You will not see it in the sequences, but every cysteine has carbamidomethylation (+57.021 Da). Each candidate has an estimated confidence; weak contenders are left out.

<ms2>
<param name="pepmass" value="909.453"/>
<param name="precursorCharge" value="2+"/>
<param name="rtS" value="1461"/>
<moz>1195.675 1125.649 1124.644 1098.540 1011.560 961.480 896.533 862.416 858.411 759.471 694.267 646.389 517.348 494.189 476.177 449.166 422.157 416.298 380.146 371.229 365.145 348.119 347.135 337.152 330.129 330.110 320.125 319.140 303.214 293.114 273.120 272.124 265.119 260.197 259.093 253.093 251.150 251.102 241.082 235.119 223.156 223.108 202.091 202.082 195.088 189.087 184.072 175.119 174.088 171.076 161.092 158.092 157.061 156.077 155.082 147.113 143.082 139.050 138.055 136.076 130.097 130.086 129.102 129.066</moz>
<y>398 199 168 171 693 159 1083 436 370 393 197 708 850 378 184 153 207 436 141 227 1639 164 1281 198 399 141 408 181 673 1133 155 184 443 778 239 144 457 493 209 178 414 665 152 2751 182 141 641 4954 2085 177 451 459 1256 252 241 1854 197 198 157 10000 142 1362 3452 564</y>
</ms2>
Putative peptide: NSYEEALDHLETLKR
Conf.: leaning, 65%
Other contenders: NSYEEAIDHLETLKR [doubtful, 35%]
Mass alone cannot separate the I and L versions.
Interpreted peaks (best match):
136.08  Y immonium
158.09  y1-NH3
174.09  a2
175.12  y1
184.07  b2-H2O
202.08  b2
223.11  int SY-CO
223.16  int HL-CO
241.08  int EE-H2O
251.10  int SY
251.15  int HL
253.09  int DH
259.09  int EE
265.12  int YE-CO
293.11  int YE
303.21  y2
330.13  int EEA
337.15  a3
347.14  b3-H2O
348.12  b3-NH3
365.15  b3
380.15  int SYE
416.30  y3
422.16  int YEE
476.18  b4-H2O
494.19  b4
517.35  y4
646.39  y5
694.27  b6
759.47  y6
896.53  y7
1011.56  y8
1124.64  y9
1125.65  y9 13C
1195.68  y10

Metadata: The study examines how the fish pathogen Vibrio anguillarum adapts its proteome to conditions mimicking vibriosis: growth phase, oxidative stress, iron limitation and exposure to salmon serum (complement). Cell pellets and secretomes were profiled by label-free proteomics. Sample details: organism: Vibrio anguillarum. Enzymatic digestion was performed using trypsin. Note that the data were acquired on Q Exactive with HCD fragmentation.